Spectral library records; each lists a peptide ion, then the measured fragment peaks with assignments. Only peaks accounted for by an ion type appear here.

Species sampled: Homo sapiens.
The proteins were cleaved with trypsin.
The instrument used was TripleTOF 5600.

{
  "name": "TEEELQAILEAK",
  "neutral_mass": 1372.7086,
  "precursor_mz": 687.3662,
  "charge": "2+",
  "mass_to_charge": [203.103, 213.084, 218.147, 231.093, 329.188, 360.143, 460.282, 489.178, 556.336, 584.258, 755.440, 772.459, 885.552, 1014.590, 1143.646],
  "ab": [96.6, 24.3, 29.6, 100.0, 22.9, 43.9, 38.4, 22.4, 20.7, 15.5, 42.8, 68.5, 96.2, 16.9, 19.1],
  "label": ["a2+", "b2-H2O+", "y2+", "b2+", "y3-H2O+", "b3+", "y4+", "b4+", "y5-NH3+", "b5-H2O+", "y7-NH3+", "y7+", "y8+", "y9+", "y10+"]
}
Confidence in the match: 0.99

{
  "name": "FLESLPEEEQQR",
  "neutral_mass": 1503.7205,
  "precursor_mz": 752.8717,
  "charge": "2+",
  "mass_to_charge": [86.096, 120.078, 175.120, 233.164, 261.158, 390.198, 560.286, 572.312, 689.308, 818.372, 898.402, 915.424, 1028.501, 1115.540, 1226.577, 1244.589],
  "ab": [7.5, 11.1, 3.6, 31.2, 26.2, 6.6, 10.9, 4.4, 10.2, 4.6, 8.1, 100.0, 9.8, 12.7, 13.1, 18.5],
  "label": ["L/I immonium", "F immonium", "y1+", "a2+", "b2+", "b3+", "y4+", "b5-H2O+", "y5+", "y6+", "y7-NH3+", "y7+", "y8+", "y9+", "y10-H2O+", "y10+"]
}
Confidence in the match: 0.99